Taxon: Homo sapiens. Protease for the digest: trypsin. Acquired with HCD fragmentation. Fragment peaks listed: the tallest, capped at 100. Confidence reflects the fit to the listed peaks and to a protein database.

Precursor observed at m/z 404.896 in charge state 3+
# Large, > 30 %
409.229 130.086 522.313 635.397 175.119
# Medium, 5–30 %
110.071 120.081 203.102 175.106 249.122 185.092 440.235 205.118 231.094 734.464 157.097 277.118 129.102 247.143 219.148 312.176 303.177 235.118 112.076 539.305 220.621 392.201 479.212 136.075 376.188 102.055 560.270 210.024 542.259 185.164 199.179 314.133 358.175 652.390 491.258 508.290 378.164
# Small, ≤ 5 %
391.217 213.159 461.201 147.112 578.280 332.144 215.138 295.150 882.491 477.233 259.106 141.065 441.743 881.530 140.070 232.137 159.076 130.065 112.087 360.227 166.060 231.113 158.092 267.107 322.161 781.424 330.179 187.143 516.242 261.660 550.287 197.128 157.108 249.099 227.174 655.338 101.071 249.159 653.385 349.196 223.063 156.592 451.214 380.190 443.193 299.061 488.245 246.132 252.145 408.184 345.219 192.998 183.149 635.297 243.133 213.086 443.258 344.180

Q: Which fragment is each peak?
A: 102.055: imm. E; 110.071: imm. H; 112.087: imm. R-NH3; 120.081: imm. F; 156.592: y2++; 157.108: y1-H2O; 158.092: y1-NH3; 175.106: a2; 175.119: y1; 185.092: b2-H2O; 185.164: internal VI-CO; 199.179: internal IL-CO; 203.102: b2; 205.118: y3++; 213.086: internal TE-H2O; 213.159: internal VI; 219.148: internal FV-CO; 227.174: internal IL; 231.094: internal TE; 235.118: internal PH; 247.143: internal FV; 249.122: internal EF-CO; 259.106: internal EF-H2O; 261.660: y4++; 277.118: internal EF; 295.150: y2-NH3; 312.176: y2; 314.133: b3-H2O; 332.144: b3; 358.175: internal EFV-H2O; 360.227: internal FVI; 376.188: internal EFV; 378.164: internal TEF; 391.217: y3-H2O; 392.201: y3-NH3; 409.229: y3; 451.214: a4; 461.201: b4-H2O; 477.233: internal TEFV; 479.212: b4; 522.313: y4; 550.287: a5; 560.270: b5-H2O; 578.280: b5; 635.397: y5; 734.464: y6; 881.530: y7

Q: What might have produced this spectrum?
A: TTEFVILPHR (confidence 99%)